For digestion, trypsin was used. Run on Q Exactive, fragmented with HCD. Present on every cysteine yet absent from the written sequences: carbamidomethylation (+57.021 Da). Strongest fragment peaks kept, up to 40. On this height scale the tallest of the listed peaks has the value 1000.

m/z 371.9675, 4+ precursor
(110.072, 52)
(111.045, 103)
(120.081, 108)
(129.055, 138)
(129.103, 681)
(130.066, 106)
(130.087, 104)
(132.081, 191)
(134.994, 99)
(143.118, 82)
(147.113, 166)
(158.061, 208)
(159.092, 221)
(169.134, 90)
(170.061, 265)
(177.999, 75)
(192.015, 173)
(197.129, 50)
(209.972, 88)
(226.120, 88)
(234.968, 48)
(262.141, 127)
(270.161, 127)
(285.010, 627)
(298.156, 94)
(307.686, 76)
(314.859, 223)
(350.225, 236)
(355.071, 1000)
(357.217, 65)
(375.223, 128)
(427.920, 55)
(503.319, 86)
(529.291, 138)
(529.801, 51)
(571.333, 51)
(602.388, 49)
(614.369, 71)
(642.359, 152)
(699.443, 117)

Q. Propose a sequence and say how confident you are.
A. WKIDDKPVKIDK (confident)

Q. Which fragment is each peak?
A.
| m/z | ion |
|---|---|
| 147.11 | y1 |
| 262.14 | y2 |
| 375.22 | y3 |
| 503.32 | y4 |
| 602.39 | y5 |
| 699.44 | y6 |
| 350.23 | y6^2 |
| 314.86 | y8^3 |
| 129.10 | y1-H2O |
| 130.09 | y1-NH3 |
| 357.22 | y3-H2O |
| 298.16 | b2-NH3 |
| 159.09 | imm(W) |

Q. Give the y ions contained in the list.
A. y1, y2, y3, y4, y5, y6 and y8.

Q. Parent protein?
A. Signal peptidase complex subunit 2 (Spcs2, Q9CYN2), residues 39 to 50.

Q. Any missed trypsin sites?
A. missed=2; after K2 and K9.